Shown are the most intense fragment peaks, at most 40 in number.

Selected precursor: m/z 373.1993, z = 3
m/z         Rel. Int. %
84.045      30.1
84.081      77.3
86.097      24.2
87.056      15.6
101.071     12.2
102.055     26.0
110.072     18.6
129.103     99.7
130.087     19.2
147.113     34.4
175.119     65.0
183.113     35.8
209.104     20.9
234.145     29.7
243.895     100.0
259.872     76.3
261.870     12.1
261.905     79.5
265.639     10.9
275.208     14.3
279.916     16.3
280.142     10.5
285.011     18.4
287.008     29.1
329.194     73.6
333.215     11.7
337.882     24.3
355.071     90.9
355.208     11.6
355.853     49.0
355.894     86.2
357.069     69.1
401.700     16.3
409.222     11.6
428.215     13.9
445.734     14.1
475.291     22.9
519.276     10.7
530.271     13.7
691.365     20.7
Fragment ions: 84.045: E-H2O immonium | 84.081: K-NH3 immonium | 101.071: a1 | 102.055: E immonium | 129.103: y1-H2O | 130.087: y1-NH3 | 147.113: y1 | 275.208: y2 | 401.700: y7-NH3 2+ | 409.222: b4-H2O | 445.734: y8 2+ | 475.291: y4 | 691.365: y6
Candidates: {"QVAQSEAEKK": "fairly confident, 90%"}
Mods: none
Elemental formula: C46H80N14O18
Share of listed intensity explained: 28%
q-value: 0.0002
Source protein: Zinc finger CCCH domain-containing protein 15 (ZC3H15, Q8WU90)
Position in protein: 59-68

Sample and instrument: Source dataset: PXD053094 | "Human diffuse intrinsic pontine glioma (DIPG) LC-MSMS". Derived from Homo sapiens. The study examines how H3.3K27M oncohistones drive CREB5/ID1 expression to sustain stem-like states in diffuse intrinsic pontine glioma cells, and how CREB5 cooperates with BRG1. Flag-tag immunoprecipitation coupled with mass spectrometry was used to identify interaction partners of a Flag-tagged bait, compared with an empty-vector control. Experimental condition: material: anti-Flag immunoprecipitate from whole-cell lysate; extract: Flag affinity pull-down, SDS-PAGE gel bands. The protease here was trypsin. The instrument was Q Exactive HF, and the fragmentation method was HCD.